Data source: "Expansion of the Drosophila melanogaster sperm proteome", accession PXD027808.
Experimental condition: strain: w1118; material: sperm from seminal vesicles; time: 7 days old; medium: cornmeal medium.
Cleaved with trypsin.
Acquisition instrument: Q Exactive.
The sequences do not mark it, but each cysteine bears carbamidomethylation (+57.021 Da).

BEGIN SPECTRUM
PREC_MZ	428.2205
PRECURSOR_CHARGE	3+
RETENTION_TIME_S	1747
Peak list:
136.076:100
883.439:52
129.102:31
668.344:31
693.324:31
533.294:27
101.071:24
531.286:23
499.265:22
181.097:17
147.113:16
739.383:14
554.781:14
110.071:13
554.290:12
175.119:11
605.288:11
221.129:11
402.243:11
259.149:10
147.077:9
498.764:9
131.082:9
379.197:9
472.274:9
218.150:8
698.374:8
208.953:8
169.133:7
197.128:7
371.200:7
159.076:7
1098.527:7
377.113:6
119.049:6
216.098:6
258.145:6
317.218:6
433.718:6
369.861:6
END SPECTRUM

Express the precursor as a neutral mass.
Applying (m/z − 1.00728) × 3 yields 1281.640 Da.

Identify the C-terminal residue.
Residue: arginine (R).

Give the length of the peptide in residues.
Length: 12 residues.

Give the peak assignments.
101.07 (imm(Q)) | 110.07 (imm(H)) | 131.08 (a_2) | 159.08 (b_2) | 175.12 (y_1) | 216.10 (int(GSA)) | 258.15 (int(LGS)) | 402.24 (y_3) | 498.76 (y_9 2+) | 531.29 (y_4) | 554.29 (y_10-NH3 2+) | 554.78 (b_11 2+) | 668.34 (y_5) | 739.38 (y_6) | 883.44 (y_8)

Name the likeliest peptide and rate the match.
ASQLGSAHEVQR
Reliability: high, 99%

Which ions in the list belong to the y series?
y1, y3, y4, y5, y6, y8 and y9.